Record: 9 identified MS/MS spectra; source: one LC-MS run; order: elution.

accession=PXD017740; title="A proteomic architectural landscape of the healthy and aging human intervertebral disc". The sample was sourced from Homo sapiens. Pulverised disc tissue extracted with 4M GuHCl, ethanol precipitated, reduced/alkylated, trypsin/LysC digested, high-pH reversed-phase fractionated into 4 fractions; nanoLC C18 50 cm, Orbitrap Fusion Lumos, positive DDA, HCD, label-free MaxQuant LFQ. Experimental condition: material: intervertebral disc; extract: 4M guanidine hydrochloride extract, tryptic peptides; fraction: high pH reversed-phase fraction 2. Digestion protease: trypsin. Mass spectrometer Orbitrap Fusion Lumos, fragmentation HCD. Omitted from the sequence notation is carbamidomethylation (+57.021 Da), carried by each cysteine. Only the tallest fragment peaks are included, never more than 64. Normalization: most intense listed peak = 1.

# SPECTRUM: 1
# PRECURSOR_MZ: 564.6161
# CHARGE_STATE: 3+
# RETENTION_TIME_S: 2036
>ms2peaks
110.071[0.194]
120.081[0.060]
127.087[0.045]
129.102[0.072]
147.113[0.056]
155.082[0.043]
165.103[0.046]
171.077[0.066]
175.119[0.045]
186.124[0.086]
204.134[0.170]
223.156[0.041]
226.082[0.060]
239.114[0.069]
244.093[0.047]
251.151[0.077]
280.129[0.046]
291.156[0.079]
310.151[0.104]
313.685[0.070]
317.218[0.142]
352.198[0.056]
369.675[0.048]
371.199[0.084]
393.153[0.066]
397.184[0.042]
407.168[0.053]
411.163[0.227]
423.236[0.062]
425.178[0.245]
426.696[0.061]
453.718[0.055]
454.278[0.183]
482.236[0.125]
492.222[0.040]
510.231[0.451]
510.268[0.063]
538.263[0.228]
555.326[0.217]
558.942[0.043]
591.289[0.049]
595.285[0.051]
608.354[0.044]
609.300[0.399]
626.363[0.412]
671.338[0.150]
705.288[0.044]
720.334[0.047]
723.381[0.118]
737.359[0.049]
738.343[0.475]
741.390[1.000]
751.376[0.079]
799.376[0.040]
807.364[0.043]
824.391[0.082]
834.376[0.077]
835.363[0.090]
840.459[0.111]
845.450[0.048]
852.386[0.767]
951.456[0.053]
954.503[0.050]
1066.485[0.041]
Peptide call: DGTHVVENVDATHIGK (confident, 99%)
Molecular formula: C71H114N22O26
Organism: Homo sapiens
Ion assignments: 147.11 is y1; 204.13 is y2; 317.22 is y3; 454.28 is y4; 555.33 is y5; 626.36 is y6; 313.69 is y6²⁺; 741.39 is y7; 371.20 is y7²⁺; 840.46 is y8; 954.50 is y9; 411.16 is b4; 510.23 is b5; 609.30 is b6; 738.34 is b7; 369.68 is b7²⁺; 852.39 is b8; 426.70 is b8²⁺; 951.46 is b9; 1066.49 is b10; 129.10 is y1-H2O; 186.12 is y2-H2O; 608.35 is y6-H2O; 723.38 is y7-H2O; 393.15 is b4-H2O; 492.22 is b5-H2O; 591.29 is b6-H2O; 720.33 is b7-H2O; 834.38 is b8-H2O; 835.36 is b8-NH3; 482.24 is a5; 824.39 is a8; 558.94 is parent-NH3³⁺; 223.16 is int(HI-CO); 226.08 is int(EN-H2O); 239.11 is int(TH); 244.09 is int(EN); 251.15 is int(HI); 310.15 is int(ATH); 352.20 is int(THI); 423.24 is int(ATHI); 425.18 is int(DATH); 110.07 is imm H

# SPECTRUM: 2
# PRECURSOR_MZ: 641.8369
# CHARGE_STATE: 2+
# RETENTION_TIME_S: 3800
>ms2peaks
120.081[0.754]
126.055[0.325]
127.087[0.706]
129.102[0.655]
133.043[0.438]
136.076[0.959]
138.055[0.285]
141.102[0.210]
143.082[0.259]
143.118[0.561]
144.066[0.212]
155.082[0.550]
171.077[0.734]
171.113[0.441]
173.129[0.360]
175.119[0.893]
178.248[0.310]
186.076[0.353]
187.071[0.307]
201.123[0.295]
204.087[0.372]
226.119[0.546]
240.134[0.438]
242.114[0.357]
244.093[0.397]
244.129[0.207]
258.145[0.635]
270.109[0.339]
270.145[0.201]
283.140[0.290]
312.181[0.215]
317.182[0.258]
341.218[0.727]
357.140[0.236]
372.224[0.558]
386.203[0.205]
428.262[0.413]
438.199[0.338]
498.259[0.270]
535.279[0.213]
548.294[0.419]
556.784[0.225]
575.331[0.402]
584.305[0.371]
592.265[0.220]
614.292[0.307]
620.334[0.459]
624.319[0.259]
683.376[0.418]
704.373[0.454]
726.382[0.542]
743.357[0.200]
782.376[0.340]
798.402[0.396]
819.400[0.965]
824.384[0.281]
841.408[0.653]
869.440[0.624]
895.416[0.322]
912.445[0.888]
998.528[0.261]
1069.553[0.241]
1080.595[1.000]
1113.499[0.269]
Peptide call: GINLSDGKWHR (probable, 90%)
Molecular formula: C56H87N19O16
Organism: Homo sapiens
Ion assignments: 175.12 is y1; 312.18 is y2; 498.26 is y3; 683.38 is y5; 798.40 is y6; 998.53 is y8; 556.78 is y9²⁺; 171.11 is b2; 143.12 is a2

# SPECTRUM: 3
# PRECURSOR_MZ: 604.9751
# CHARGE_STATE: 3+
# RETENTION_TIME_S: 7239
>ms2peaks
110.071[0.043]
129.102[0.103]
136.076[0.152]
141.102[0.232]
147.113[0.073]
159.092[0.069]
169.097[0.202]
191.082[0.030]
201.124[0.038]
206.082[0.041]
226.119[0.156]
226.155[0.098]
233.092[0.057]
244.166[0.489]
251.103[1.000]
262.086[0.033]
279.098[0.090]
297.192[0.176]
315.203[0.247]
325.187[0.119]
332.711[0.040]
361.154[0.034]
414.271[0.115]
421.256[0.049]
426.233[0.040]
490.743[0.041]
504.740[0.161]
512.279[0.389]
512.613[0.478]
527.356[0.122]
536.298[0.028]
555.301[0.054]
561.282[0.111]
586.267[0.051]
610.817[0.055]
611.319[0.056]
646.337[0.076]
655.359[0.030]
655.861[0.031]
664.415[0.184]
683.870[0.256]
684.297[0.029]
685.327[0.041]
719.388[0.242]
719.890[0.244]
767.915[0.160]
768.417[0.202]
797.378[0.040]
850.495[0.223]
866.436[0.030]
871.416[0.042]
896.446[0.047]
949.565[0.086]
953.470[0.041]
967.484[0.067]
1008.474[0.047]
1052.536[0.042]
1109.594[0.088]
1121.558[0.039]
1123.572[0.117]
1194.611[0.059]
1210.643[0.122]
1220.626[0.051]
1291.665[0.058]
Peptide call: DYPAGVTCVWHIVAPK (confident, 99%)
Molecular formula: C84H125N21O22S
Organism: Homo sapiens
Ion assignments: 147.11 is y1; 244.17 is y2; 315.20 is y3; 414.27 is y4; 527.36 is y5; 664.42 is y6; 332.71 is y6²⁺; 850.50 is y7; 949.57 is y8; 1109.59 is y9; 555.30 is y9²⁺; 1210.64 is y10; 655.36 is y11²⁺; 683.87 is y12²⁺; 719.39 is y13²⁺; 767.92 is y14²⁺; 512.28 is y14³⁺; 279.10 is b2; 129.10 is y1-H2O; 226.16 is y2-H2O; 297.19 is y3-H2O; 251.10 is a2; 141.10 is int(PA-CO); 169.10 is int(PA); 201.12 is int(VT); 226.12 is int(PAG); 262.09 is int(TC); 325.19 is int(PAGV); 361.15 is int(VTC); 421.26 is int(HIVA); 426.23 is int(PAGVT); 536.30 is int(VWHI); 586.27 is int(PAGVTC); 110.07 is imm H; 136.08 is imm Y; 159.09 is imm W; 512.61 is y14³⁺ isotope; 655.86 is y11²⁺ isotope; 719.89 is y13²⁺ isotope; 768.42 is y14²⁺ isotope

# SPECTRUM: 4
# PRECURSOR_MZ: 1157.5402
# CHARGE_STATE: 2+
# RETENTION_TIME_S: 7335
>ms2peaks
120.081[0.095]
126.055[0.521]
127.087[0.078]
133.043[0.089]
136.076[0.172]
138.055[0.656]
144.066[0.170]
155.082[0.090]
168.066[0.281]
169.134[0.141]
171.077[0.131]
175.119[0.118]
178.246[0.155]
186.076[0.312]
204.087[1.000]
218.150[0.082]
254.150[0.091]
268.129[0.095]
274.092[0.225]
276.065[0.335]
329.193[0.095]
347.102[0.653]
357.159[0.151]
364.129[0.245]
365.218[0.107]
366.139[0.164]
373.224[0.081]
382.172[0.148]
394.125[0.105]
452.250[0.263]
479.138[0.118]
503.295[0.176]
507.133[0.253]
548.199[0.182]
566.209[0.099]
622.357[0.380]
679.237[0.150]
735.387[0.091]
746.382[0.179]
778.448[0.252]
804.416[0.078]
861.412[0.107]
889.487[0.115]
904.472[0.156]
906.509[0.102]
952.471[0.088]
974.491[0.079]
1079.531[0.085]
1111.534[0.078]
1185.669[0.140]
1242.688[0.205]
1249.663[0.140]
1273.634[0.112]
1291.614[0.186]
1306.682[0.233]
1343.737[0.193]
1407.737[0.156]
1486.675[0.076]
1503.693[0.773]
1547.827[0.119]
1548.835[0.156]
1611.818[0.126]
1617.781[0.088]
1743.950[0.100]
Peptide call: CDACPVGFTGPM(+15.99)VQGVGISFAK (confident, 99%)
Molecular formula: C100H156N26O31S3
Organism: Homo sapiens
Ion assignments: 218.15 is y2; 365.22 is y3; 452.25 is y4; 622.36 is y6; 778.45 is y8; 906.51 is y9; 1249.66 is y12; 1306.68 is y13; 1407.74 is y14; 1611.82 is y16; 904.47 is y18²⁺; 276.07 is b2; 347.10 is b3; 507.13 is b4; 1185.67 is y12-CH4SO; 1242.69 is y13-CH4SO; 1343.74 is y14-CH4SO; 1547.83 is y16-CH4SO; 1743.95 is y18-CH4SO; 133.04 is a1; 479.14 is a4; 254.15 is int(PVG); 357.16 is int(CPV); 120.08 is imm F; 1548.84 is y16-CH4SO isotope

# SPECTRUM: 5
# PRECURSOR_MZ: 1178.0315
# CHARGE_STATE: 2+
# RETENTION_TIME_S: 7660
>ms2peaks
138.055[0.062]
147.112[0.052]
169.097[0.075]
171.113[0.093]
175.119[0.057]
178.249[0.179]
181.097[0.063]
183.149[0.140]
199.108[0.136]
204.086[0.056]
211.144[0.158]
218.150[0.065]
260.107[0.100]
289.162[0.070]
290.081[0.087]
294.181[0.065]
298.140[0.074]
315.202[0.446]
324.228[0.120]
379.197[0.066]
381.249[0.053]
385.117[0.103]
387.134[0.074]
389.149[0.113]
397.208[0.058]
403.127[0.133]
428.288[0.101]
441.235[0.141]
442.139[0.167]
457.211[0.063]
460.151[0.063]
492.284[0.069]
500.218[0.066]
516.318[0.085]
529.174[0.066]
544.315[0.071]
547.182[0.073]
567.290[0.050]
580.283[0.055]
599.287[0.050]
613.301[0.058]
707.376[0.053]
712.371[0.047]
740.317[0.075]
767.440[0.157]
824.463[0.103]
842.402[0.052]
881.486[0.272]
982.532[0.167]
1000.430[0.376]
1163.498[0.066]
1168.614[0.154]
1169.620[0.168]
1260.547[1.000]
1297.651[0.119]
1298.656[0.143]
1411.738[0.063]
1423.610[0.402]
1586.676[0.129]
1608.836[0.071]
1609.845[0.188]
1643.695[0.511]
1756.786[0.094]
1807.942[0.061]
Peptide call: VCEPLLGYYPYPYCYQGGR (confident, 99%)
Molecular formula: C109H151N25O30S2
Organism: Homo sapiens
Ion assignments: 175.12 is y1; 289.16 is y3; 580.28 is y5; 740.32 is y6; 1000.43 is y8; 1163.50 is y9; 1260.55 is y10; 1423.61 is y11; 1586.68 is y12; 1643.70 is y13; 1756.79 is y14; 260.11 is b2; 389.15 is b3; 599.29 is b5; 712.37 is b6; 324.23 is int(PLL); 381.25 is int(PLLG); 387.13 is int(CEP); 500.22 is int(CEPL); 544.32 is int(PLLGY); 707.38 is int(PLLGYY)

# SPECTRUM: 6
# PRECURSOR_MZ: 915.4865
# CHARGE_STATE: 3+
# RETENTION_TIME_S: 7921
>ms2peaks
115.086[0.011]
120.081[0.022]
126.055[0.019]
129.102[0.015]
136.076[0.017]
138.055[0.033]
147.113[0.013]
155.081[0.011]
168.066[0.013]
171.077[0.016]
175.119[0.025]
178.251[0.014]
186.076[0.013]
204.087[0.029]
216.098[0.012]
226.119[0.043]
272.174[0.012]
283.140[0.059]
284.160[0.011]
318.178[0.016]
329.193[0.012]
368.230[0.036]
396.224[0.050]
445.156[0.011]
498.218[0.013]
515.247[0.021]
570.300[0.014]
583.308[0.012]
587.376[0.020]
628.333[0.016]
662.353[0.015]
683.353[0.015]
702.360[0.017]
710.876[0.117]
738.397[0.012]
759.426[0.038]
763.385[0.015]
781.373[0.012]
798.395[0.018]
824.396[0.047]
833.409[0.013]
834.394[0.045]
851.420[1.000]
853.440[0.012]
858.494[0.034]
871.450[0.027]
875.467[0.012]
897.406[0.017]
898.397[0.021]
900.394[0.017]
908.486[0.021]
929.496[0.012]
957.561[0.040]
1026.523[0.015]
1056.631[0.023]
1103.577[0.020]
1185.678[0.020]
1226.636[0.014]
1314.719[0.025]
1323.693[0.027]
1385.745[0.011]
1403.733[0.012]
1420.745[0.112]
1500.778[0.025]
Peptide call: IADTNITSIPQGLPPSLTELHLDGNK (probable, 90%)
Molecular formula: C120H198N32O41
Organism: Homo sapiens
Ion assignments: 147.11 is y1; 318.18 is y3; 683.35 is y6; 1026.52 is y9; 1226.64 is y11; 1323.69 is y12; 662.35 is y12²⁺; 1420.75 is y13; 710.88 is y13²⁺; 908.49 is y17²⁺; 515.25 is b5; 628.33 is b6; 929.50 is b9; 129.10 is y1-H2O; 702.36 is y13-NH3²⁺; 498.22 is b5-NH3; 798.40 is b8-H2O; 283.14 is int(PQG); 396.22 is int(IPQG)

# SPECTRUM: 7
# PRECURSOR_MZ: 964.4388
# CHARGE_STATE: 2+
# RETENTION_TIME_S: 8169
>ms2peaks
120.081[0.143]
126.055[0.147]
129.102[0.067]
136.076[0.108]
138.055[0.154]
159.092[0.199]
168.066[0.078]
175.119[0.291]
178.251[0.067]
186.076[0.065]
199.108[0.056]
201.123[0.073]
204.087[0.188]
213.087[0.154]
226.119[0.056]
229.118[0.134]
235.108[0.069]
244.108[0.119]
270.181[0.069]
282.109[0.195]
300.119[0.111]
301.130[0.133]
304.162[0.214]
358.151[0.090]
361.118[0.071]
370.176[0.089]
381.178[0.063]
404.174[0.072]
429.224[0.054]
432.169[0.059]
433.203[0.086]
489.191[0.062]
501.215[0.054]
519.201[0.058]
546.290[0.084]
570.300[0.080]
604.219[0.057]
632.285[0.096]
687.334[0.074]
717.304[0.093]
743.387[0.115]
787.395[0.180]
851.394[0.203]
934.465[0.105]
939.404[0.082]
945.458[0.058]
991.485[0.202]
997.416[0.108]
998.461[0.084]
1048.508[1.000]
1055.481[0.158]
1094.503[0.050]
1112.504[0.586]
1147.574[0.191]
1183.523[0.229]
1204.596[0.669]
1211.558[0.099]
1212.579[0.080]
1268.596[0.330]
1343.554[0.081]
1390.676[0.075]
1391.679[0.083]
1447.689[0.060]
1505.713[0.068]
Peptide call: LDMGGWGVGGFGTM(+15.99)LEER (confident, 99%)
Molecular formula: C83H126N22O27S2
Organism: Homo sapiens
Ion assignments: 175.12 is y1; 304.16 is y2; 433.20 is y3; 546.29 is y4; 851.39 is y7; 998.46 is y8; 1055.48 is y9; 1112.50 is y10; 1268.60 is y12; 229.12 is b2; 717.30 is b7; 787.40 is y7-CH4SO; 934.47 is y8-CH4SO; 991.49 is y9-CH4SO; 1048.51 is y10-CH4SO; 1094.50 is y10-H2O; 1147.57 is y11-CH4SO; 1204.60 is y12-CH4SO; 1390.68 is y13-CH4SO; 1447.69 is y14-CH4SO; 201.12 is a2; 301.13 is int(GGW); 358.15 is int(GGWG); 361.12 is int(DMGG); 432.17 is int(MGGW); 120.08 is imm F; 159.09 is imm W; 1391.68 is y13-CH4SO isotope

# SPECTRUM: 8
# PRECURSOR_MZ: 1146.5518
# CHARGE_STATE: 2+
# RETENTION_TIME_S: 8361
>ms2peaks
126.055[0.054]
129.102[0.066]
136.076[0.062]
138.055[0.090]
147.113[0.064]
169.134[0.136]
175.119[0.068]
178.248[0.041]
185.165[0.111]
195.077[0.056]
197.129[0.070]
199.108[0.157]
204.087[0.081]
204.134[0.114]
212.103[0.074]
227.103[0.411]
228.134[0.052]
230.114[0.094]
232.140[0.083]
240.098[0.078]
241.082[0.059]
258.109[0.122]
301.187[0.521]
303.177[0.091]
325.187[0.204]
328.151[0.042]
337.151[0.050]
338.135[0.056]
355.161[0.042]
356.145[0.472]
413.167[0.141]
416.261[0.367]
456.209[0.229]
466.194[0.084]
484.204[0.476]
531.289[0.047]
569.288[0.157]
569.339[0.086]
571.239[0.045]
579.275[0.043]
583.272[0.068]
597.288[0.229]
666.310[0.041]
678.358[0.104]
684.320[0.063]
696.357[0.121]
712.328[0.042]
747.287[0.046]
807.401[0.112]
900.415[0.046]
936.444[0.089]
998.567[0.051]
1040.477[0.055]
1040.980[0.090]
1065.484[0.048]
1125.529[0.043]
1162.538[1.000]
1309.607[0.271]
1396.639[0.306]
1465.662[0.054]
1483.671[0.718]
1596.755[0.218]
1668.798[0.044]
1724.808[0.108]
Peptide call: VIPEEGAISSFPEEEFDLAGR (confident, 99%)
Molecular formula: C102H154N24O36
Organism: Homo sapiens
Ion assignments: 175.12 is y1; 232.14 is y2; 303.18 is y3; 416.26 is y4; 531.29 is y5; 678.36 is y6; 807.40 is y7; 936.44 is y8; 1065.48 is y9; 1162.54 is y10; 1309.61 is y11; 1396.64 is y12; 1483.67 is y13; 1596.76 is y14; 1724.81 is y16; 1040.48 is y19²⁺; 696.36 is b7; 1465.66 is y13-H2O; 185.17 is a2; 199.11 is int(PE-CO); 227.10 is int(PE); 240.10 is int(EGA-H2O); 258.11 is int(EGA); 338.14 is int(PEE-H2O); 356.15 is int(PEE); 413.17 is int(PEEG); 484.20 is int(PEEGA); 597.29 is int(PEEGAI); 747.29 is int(PEEEFD); 1040.98 is y19²⁺ isotope

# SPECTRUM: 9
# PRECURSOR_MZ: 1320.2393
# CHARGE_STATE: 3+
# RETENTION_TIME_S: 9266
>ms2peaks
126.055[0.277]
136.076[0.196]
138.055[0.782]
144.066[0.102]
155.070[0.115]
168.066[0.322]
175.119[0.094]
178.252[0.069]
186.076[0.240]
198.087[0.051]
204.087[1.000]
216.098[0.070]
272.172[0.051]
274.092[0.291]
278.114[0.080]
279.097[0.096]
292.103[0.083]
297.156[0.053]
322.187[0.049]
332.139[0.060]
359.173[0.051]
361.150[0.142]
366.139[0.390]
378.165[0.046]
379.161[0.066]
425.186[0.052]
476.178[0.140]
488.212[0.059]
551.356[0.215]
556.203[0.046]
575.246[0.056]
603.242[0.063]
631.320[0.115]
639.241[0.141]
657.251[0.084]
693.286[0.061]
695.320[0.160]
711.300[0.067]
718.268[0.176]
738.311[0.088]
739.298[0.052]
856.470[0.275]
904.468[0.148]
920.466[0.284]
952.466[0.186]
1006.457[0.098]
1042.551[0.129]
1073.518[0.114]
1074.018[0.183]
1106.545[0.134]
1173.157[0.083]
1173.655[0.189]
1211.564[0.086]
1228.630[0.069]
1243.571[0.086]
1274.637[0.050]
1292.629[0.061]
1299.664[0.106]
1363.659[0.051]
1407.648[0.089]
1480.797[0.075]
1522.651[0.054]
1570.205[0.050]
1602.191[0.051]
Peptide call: YDYNTVPFNEDDPMSWTEDYLAWWPKPM(+15.99)EFR (probable, 90%)
Molecular formula: C184H244N40O55S2
Organism: Homo sapiens
Ion assignments: 175.12 is y1; 322.19 is y2; 695.32 is y5; 920.47 is y7; 1106.55 is y8; 1292.63 is y9; 1363.66 is y10; 1243.57 is y19²⁺; 1602.19 is y25²⁺; 279.10 is b2; 556.20 is b4; 657.25 is b5; 631.32 is y5-CH4SO; 856.47 is y7-CH4SO; 1042.55 is y8-CH4SO; 1228.63 is y9-CH4SO; 1299.66 is y10-CH4SO; 1211.56 is y19-CH4SO²⁺; 1570.21 is y25-CH4SO²⁺; 639.24 is b5-H2O; 738.31 is b6-H2O; 739.30 is b6-NH3; 136.08 is imm Y